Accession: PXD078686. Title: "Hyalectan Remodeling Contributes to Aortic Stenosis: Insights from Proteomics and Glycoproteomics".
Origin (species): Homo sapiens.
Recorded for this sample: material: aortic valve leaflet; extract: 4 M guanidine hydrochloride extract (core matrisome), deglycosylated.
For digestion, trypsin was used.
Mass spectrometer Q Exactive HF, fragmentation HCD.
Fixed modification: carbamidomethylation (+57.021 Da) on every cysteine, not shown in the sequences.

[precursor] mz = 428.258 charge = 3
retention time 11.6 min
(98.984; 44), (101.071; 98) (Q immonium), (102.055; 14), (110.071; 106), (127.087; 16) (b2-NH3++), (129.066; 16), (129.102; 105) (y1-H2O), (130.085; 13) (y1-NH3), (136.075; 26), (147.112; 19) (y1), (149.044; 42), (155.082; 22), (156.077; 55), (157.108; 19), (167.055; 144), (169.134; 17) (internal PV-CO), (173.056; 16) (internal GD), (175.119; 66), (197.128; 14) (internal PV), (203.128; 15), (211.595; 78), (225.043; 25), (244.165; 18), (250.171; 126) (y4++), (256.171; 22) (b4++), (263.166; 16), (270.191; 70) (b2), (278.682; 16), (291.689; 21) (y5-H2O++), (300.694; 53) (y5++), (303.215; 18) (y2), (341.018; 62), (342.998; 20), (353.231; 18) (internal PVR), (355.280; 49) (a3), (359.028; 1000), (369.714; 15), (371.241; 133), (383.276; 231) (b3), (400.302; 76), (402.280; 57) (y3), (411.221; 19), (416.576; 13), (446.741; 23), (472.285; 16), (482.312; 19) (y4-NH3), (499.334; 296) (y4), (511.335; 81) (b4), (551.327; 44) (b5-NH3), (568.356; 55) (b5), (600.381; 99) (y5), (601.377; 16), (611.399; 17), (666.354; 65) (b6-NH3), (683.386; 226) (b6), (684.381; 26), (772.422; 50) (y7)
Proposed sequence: RLLQGDTPVRK
Confidence: 0.99
Molecular formula: C55H99N19O16
Share of listed intensity explained: 47%
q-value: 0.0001
Neutral mass: 1281.752 Da